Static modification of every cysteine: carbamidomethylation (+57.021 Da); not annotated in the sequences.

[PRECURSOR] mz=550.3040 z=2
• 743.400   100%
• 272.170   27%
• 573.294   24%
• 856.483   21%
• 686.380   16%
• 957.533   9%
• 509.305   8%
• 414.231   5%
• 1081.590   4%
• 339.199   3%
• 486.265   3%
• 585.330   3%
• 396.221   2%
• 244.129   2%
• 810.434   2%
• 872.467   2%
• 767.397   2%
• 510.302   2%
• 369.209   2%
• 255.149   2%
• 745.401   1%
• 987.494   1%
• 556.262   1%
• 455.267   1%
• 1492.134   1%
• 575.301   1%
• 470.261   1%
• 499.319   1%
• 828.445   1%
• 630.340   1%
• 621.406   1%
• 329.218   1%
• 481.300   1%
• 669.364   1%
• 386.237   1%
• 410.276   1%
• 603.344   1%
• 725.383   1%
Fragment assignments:
| m/z | ion |
|---|---|
| 272.170 | y2 +PR |
| 486.265 | y4 +VD |
| 573.294 | y5 +S |
| 686.380 | y6 +I |
| 743.400 | y7 +G |
| 856.483 | y8 +I |
| 957.533 | y9 +T |
| 244.129 | b3 +AAT |
| 414.231 | b5 +IG |
| 828.445 | b9 |
| 725.383 | y7-H2O |
| 470.261 | y9-H2O²⁺ |
| 339.199 | b4-H2O |
| 396.221 | b5-H2O |
| 509.305 | b6-H2O |
| 810.434 | b9-H2O |
| 386.237 | a5 |
Suggested sequence: AATIGISVDPR
Estimated confidence: confident
Other contenders: none in contention
Modifications: none | Precursor error: -9.0 ppm | Cleavages seen: 7 of 10 | Protein match: 60S ribosomal protein L13 (PDIGIT_LOCUS13553, A0A9W4USL6) | Residues: 90-100 | Protein's organism: Periconia digitata | Termini: one end was not made by the enzyme | Residues whose order the peaks leave open: V8-D9, P10-R11

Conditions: The material is from Periconia digitata. The sample: strain: Y3 (CNCM I-4278); material: mycelium. The proteins underwent trypsin digestion. Which instrument? timsTOF Pro.